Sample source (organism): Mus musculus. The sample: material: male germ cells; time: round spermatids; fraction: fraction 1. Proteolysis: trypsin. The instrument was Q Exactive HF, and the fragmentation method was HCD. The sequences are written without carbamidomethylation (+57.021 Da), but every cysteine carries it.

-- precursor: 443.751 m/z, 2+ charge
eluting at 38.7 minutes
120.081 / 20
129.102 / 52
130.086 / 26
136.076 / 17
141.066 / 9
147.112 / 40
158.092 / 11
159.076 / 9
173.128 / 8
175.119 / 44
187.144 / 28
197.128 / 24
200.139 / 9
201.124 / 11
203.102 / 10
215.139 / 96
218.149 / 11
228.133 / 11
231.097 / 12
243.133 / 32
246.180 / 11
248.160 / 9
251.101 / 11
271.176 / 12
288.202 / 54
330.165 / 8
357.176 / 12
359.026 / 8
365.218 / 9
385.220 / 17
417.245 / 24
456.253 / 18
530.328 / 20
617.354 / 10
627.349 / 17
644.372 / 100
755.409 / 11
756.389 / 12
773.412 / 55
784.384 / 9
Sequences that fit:
1. LENLELR - uncertain
2. IENLELR - uncertain
These differ only by I and L, which have the same mass.
Peak identities (top candidate): 158.09 (y1-NH3); 175.12 (y1); 200.14 (int(NL-CO)); 215.14 (a2); 228.13 (int(NL)); 243.13 (b2); 271.18 (y2-NH3); 288.20 (y2); 357.18 (b3); 417.25 (y3); 530.33 (y4); 627.35 (y5-NH3); 644.37 (y5); 755.41 (y6-H2O); 756.39 (y6-NH3); 773.41 (y6)